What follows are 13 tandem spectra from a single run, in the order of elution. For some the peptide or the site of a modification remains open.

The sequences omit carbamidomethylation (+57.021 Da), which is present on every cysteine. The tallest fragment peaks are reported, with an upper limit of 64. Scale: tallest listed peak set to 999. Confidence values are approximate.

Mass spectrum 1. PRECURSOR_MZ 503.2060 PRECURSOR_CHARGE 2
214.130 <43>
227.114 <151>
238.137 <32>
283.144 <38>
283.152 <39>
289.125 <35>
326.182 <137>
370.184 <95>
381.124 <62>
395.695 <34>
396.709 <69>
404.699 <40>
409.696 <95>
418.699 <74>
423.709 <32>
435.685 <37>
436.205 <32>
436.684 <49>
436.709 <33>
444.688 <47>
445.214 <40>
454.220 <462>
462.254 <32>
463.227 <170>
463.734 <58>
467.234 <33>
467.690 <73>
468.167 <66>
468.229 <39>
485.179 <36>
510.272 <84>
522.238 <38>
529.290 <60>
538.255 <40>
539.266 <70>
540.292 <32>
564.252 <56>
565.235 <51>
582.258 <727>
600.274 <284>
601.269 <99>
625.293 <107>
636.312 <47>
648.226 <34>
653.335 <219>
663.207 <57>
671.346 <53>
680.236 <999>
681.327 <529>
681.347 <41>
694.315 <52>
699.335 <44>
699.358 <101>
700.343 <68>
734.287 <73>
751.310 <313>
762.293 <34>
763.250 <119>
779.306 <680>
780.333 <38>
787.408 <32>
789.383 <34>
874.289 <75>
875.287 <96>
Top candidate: RGS[Phospho]SPDVHA (0.95); else RGSS[Phospho]PDVHA (0.05)
The fragments leave the site open.
Fragment ions for the leading candidate:
b6 680.236
b6-H3PO4 582.258
b7 779.306
b7-H3PO4 681.327
precursor-H3PO4^2+ 454.220
a7 751.310
y2 227.114
y3 326.182
y6 625.293
b4-H3PO4 370.184
b8-H3PO4^2+ 409.696
b4 468.167
b3 381.124
b6-NH3 663.207
y7-H3PO4 694.315
b2 214.130
y5 538.255
b3-H3PO4 283.152
b7-NH3 762.293
b5-H3PO4 467.234

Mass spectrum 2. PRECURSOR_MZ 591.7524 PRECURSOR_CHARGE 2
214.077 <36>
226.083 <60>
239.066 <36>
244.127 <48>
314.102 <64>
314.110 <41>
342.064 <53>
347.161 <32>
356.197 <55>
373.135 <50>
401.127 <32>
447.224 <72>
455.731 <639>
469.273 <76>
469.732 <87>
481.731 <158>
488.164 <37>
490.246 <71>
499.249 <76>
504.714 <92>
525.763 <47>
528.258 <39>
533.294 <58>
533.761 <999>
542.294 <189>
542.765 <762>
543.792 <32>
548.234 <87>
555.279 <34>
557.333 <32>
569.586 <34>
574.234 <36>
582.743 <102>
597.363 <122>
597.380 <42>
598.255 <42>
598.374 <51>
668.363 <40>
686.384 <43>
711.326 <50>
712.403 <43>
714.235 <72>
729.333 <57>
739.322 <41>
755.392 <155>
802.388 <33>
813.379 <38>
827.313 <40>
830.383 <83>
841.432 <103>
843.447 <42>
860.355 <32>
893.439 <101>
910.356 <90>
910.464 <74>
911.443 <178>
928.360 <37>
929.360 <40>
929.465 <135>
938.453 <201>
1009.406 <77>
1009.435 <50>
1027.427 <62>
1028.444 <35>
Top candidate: SSS[Phospho]EDKITVH (0.98)
Fragment ions:
precursor-H3PO4^2+ 542.765
y8-H3PO4^2+ 455.731
b9-H3PO4 929.465
y7 841.432
precursor-H2O^2+ 582.743
y8^2+ 504.714
b8-H2O 910.356
y9^2+ 548.234
b8-H3PO4 830.383
y4 469.273
y9-H3PO4^2+ 499.249
y8-H3PO4 910.464
b6 714.235
b9 1027.427
b7-H3PO4 729.333
y3 356.197
b3 342.064
b4-H3PO4 373.135
b9-H2O 1009.435
internal DK 244.127
y6 712.403
y5 597.380
b8 M+1 929.360
b7 827.313
b5-H3PO4 488.164
b8 928.360

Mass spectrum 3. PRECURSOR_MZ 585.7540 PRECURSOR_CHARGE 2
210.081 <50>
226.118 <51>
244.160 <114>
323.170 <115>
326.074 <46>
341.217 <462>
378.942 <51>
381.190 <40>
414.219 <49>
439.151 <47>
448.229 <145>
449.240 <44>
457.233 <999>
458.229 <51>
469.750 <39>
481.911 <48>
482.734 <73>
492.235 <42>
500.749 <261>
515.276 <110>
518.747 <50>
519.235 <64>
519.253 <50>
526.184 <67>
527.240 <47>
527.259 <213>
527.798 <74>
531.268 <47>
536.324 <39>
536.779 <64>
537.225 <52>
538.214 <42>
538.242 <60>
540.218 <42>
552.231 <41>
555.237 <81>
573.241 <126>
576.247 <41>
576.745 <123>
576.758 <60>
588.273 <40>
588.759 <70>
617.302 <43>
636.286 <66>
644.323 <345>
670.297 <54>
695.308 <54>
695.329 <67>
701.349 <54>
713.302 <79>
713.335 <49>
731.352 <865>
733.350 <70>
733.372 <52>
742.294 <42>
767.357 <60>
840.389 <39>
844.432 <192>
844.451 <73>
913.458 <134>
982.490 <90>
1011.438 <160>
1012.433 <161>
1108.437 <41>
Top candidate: ASS[Phospho]LSESSPPK with an M+1 precursor (0.80); else none of these (0.20)
Fragment ions:
y9-H3PO4^2+ 457.233
y7 731.352
y3 341.217
y6 644.323
y10-H3PO4^2+ 500.749
y8 844.432
y9 M+1 1012.433
y9 1011.438
y9-H3PO4 913.458
precursor-NH3^2+ 576.745
y2 244.160
y5 515.276
b5 526.184
y7-H2O 713.335
y8-NH3^2+ 414.219
b4 439.151
b3 326.074
precursor-H2O^2+ 576.247

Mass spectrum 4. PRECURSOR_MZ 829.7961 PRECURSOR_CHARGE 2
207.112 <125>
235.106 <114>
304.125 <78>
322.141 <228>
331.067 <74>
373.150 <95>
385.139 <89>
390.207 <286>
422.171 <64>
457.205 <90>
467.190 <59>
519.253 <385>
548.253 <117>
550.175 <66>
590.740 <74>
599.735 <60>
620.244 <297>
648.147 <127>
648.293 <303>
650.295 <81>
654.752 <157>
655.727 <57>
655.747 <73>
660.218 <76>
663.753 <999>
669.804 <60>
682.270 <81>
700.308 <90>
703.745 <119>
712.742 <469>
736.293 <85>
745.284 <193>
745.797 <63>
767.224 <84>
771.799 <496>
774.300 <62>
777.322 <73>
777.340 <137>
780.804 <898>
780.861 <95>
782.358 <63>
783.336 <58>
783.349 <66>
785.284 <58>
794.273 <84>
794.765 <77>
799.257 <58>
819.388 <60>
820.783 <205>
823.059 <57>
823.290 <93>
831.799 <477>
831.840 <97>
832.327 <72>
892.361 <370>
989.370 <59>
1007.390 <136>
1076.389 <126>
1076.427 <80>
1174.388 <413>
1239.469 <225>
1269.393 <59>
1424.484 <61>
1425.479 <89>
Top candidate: AYSYS[Phospho]DDEEETNR (0.99)
Fragment ions:
y11-H3PO4^2+ 663.753
precursor-H3PO4^2+ 780.804
y11^2+ 712.742
y9 1174.388
y4 519.253
y7 892.361
y5 648.293
y10-H3PO4^2+ 620.244
y3 390.207
b3 322.141
y10-H3PO4 1239.469
precursor-H2O^2+ 820.783
y12-H3PO4^2+ 745.284
y6 777.340
y8 1007.390
a2 207.112
y11-H2O^2+ 703.745
b2 235.106
y11 M+1 1425.479
b6 767.224
y12^2+ 794.273
y9-H3PO4 1076.427
b3-H2O 304.125
y10-H2O^2+ 660.218
internal YS[Phospho] 331.067
y11 1424.484
b4-H2O 467.190
y8-H2O 989.370
b10 1269.393
y12-H2O^2+ 785.284

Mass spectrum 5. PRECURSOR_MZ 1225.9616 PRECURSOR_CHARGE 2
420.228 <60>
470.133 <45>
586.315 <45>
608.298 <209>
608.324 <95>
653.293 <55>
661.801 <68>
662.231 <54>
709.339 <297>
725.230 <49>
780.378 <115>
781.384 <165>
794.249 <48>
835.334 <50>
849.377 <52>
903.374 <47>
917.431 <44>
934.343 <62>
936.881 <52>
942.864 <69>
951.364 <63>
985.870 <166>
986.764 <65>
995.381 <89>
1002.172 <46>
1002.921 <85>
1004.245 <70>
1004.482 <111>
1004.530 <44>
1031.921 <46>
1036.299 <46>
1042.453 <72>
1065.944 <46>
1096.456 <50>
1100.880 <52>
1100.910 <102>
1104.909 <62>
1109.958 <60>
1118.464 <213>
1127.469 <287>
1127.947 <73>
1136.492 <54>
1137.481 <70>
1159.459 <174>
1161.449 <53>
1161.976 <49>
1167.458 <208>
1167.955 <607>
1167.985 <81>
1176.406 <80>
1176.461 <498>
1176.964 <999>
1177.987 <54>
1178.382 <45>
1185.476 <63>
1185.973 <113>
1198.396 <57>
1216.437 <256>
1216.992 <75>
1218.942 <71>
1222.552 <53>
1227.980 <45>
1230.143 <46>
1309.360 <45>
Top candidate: unknown

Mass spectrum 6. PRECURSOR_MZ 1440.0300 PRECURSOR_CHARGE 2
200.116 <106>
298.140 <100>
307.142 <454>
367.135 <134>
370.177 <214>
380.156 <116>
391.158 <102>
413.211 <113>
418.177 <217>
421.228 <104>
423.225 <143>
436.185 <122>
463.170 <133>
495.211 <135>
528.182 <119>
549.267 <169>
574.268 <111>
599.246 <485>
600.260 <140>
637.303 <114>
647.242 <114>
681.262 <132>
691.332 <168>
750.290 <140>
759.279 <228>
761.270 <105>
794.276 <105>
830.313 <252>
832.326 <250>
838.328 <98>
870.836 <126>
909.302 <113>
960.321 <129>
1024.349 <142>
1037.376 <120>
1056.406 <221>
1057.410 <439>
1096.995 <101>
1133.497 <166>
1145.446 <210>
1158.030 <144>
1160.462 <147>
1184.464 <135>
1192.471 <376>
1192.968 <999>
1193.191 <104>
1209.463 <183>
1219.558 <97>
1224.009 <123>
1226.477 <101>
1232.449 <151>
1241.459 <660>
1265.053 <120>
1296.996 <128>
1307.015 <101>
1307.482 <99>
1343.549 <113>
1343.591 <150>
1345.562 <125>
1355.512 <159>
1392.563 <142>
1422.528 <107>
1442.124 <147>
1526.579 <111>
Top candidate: GNPEPPVSGEM[Oxidation]DDN[Deamidated]S[Phospho]LSPEACYECK (0.75); else GNPEPPVSGEM[Oxidation]DDNSLS[Phospho]PEACYECK with an M+1 precursor (0.15); else none of these (0.10)
Fragment ions for the leading candidate:
y21-H3PO4^2+ M+1 1192.968
y21^2+ 1241.459
y4 599.246
y2 307.142
y21-H3PO4^2+ 1192.471
y6 830.313
y5 759.279
y8 1056.406
y3-H2O 418.177
b12-NH3 1209.463
b7 691.332
y21-H2O^2+ 1232.449
b5 495.211
y22-H2O^2+ 1296.996
y3 436.185
b4-H2O 380.156
b6-H2O 574.268
y12-NH3^2+ 761.270
b12 1226.477
internal PEA 298.140

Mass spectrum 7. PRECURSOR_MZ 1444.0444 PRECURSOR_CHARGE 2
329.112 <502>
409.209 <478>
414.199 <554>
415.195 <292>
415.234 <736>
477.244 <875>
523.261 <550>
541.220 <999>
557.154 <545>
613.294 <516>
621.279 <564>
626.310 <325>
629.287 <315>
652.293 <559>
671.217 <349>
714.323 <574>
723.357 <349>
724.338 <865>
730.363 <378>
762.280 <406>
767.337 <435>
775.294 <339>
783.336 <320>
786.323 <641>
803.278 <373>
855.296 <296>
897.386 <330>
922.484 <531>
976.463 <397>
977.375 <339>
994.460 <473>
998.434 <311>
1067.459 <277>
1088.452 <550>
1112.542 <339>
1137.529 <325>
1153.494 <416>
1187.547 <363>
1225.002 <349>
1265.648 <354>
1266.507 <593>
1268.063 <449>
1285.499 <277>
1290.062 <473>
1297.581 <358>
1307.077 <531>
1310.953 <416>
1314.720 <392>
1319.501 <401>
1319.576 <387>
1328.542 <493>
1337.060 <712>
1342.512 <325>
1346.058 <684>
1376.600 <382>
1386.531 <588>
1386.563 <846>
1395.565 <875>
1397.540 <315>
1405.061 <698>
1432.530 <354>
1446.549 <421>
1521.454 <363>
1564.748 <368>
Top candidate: SVCGHLENTS[Phospho]VGNS[Phospho]PNPS[Phospho]SAENSFR (0.55); else SVCGHLENTS[Phospho]VGNS[Phospho]PNPSS[Phospho]AENSFR (0.30); else none of these (0.15)
The fragments leave the site open.
Fragment ions for the leading candidate:
b5 541.220
y5 652.293
y4 523.261
y9-H3PO4 976.463
y14-H2O^2+ 803.278
y11-H3PO4 1187.547
y8 977.375
b8 897.386
b7 783.336
b9 998.434
b10-H3PO4 1067.459
y11 1285.499

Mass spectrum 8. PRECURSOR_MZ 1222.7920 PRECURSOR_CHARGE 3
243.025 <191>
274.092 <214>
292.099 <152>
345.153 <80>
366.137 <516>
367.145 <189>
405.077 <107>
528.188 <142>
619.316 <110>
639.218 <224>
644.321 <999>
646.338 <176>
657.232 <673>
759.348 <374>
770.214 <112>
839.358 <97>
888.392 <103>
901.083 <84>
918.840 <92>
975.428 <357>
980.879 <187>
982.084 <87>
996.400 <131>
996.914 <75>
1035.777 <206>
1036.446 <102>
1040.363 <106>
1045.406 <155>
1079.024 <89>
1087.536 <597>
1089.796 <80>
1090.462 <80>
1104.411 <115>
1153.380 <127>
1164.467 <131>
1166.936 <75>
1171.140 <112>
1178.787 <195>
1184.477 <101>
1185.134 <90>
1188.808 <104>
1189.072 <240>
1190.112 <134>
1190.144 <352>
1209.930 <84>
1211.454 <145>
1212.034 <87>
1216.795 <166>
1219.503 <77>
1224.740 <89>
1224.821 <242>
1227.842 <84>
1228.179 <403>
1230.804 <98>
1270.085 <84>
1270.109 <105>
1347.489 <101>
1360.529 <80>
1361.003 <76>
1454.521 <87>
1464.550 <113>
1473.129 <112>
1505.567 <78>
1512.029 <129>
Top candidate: DLGHPVEEEDELES[Phospho]GDQEDEDDESEDPGKDLD (0.60); else none of these (0.40)
Fragment ions:
y6 644.321
y7 759.348
y9 975.428
precursor-H3PO4^3+ 1190.144
precursor-H2O^3+ 1216.795
b26^2+ 1512.029
b6 619.316
y8 888.392
b25^2+ 1454.521
y11 1219.503
b20^2+ 1166.936

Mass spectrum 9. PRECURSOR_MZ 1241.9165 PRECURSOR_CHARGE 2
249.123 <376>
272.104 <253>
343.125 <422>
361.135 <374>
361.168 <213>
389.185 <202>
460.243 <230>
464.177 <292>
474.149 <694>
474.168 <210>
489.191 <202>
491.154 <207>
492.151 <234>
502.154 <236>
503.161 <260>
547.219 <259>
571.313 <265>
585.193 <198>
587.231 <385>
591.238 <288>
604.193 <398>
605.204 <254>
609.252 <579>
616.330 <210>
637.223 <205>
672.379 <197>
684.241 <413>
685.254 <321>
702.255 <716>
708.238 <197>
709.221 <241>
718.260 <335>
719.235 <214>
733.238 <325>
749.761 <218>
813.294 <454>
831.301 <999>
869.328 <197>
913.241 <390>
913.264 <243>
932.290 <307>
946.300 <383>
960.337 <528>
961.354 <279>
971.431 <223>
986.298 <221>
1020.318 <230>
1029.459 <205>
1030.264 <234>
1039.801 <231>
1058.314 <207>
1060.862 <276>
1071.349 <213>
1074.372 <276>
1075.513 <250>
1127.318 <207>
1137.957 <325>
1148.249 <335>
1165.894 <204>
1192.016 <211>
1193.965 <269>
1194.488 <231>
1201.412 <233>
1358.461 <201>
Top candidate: EVDQDDEENS[Phospho]EEDEMDSGTMV (0.85); else none of these (0.15)
Fragment ions:
b7 831.301
b6 702.255
y6 609.252
b8 960.337
b7-H2O 813.294
b6-H2O 684.241
b5 587.231
y2 249.123
internal DSGT 361.135
y6-H2O 591.238
b9 1074.372
internal EEDE 503.161
y4-H2O 389.185
y8 869.328

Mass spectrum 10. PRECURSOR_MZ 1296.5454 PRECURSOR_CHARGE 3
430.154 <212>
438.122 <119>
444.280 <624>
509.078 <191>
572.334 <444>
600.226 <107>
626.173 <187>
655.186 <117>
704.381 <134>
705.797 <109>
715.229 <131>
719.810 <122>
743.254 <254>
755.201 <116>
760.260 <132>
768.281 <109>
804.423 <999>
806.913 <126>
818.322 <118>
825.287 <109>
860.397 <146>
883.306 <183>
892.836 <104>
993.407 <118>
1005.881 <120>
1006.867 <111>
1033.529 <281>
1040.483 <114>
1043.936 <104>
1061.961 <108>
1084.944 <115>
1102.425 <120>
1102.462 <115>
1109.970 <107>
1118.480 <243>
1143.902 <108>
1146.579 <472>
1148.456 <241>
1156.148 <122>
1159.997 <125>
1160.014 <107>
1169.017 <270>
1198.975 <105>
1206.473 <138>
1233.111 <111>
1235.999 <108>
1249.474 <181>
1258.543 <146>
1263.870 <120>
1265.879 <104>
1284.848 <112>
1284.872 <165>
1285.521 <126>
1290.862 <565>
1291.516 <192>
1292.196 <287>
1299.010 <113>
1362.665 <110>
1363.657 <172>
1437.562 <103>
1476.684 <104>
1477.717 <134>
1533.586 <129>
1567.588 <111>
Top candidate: VES[Phospho]DDEKPLDDETVNEDASNENSENDITMQSLPK (0.90)
Fragment ions:
y7 804.423
y4 444.280
precursor-NH3^3+ 1290.862
y10 1146.579
y5 572.334
y20^2+ 1118.480
internal NEDA 430.154
b5 626.173
b7 883.306
y12 M+1 1363.657
y15^2+ 860.397
b21^2+ 1206.473
b27-H2O^2+ 1533.586
b17^2+ 1005.881
precursor-H3PO4^3+ 1263.870
b14-NH3^2+ 818.322
b6 755.201
b19^2+ 1084.944
y12 1362.665
b13-H2O^2+ 768.281
y20-NH3^2+ 1109.970
y13 1476.684

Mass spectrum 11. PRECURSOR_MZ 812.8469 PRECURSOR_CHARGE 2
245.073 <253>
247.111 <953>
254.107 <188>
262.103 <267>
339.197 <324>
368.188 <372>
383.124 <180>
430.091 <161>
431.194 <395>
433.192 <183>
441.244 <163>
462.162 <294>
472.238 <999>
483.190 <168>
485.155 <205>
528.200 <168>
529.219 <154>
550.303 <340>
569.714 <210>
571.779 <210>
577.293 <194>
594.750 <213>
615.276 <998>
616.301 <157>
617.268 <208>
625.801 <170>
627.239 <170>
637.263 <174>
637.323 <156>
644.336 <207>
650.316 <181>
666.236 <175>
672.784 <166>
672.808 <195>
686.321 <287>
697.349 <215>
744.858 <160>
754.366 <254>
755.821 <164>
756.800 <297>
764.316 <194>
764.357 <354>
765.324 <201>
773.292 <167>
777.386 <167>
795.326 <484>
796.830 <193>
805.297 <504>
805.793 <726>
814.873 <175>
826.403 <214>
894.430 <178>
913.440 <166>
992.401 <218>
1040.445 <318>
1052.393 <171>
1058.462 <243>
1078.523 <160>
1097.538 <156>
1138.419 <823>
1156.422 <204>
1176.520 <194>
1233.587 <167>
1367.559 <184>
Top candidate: AQSVS[Phospho]LEGSAPSPSPM (0.75); else AQS[Phospho]VSLEGSAPSPSPM (0.15)
The fragments leave the site open.
Fragment ions for the leading candidate:
y6 615.276
y2 247.111
b7 795.326
y4 431.194
b4-H2O 368.188
y7 686.321
b8-H3PO4 754.366
b10-H2O 992.401
b7-H3PO4 697.349

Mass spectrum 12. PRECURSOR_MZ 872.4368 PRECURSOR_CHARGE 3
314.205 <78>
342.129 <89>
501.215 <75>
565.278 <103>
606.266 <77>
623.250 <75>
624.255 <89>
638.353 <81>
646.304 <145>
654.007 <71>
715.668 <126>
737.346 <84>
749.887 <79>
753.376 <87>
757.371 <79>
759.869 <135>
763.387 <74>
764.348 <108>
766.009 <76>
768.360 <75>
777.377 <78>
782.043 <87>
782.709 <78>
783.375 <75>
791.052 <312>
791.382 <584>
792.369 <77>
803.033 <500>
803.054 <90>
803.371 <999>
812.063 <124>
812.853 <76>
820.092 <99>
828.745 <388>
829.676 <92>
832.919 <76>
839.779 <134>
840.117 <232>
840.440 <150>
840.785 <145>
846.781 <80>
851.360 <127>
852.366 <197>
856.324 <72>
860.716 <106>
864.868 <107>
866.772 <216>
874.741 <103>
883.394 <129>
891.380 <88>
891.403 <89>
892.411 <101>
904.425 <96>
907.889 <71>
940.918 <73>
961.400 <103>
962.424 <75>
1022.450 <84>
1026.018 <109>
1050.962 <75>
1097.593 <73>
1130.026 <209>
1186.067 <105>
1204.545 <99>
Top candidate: unassigned

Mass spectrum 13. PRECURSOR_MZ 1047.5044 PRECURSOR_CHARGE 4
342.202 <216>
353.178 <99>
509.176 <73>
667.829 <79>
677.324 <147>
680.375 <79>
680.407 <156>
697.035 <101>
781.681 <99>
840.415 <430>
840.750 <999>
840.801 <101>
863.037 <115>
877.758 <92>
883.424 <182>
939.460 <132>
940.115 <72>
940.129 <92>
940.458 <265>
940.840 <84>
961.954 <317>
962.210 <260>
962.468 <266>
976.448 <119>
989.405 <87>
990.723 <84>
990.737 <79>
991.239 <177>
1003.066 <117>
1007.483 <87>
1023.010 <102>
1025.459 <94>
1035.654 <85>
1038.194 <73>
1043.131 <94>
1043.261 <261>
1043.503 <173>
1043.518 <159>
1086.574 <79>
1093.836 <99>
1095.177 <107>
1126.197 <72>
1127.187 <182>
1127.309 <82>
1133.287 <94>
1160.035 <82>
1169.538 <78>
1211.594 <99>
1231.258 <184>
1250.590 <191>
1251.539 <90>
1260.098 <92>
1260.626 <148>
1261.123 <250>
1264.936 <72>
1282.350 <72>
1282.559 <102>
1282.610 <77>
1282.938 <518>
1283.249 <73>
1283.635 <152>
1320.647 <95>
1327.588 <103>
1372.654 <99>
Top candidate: unassigned

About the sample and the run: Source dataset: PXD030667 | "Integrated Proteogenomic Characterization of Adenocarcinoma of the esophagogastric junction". Sample: Homo sapiens. Peptides were generated by digestion with trypsin. Note that the instrument was autoflex.